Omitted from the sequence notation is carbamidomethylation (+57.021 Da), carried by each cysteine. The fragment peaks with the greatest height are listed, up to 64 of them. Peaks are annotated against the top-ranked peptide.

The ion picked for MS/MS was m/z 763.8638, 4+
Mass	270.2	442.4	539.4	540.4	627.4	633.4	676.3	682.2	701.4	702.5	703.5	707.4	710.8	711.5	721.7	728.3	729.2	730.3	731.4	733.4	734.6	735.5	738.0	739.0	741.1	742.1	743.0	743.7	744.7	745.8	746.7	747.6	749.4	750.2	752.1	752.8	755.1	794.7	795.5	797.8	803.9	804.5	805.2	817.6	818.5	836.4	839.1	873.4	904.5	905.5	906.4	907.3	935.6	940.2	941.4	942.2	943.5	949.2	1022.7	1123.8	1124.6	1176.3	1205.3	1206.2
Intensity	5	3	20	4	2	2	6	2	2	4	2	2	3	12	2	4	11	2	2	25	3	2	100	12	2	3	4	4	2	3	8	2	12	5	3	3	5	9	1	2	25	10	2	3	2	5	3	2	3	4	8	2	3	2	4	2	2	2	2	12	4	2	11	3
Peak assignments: none made
Suggested sequence: unknown

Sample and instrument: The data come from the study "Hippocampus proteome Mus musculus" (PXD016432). Sample: Mus musculus. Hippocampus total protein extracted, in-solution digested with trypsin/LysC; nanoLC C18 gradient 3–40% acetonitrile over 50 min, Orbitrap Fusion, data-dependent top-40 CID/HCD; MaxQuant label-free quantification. Protease used: trypsin. Acquisition details: instrument Orbitrap Fusion ETD, fragmentation CID. Fragment tolerance: 0.5 m/z.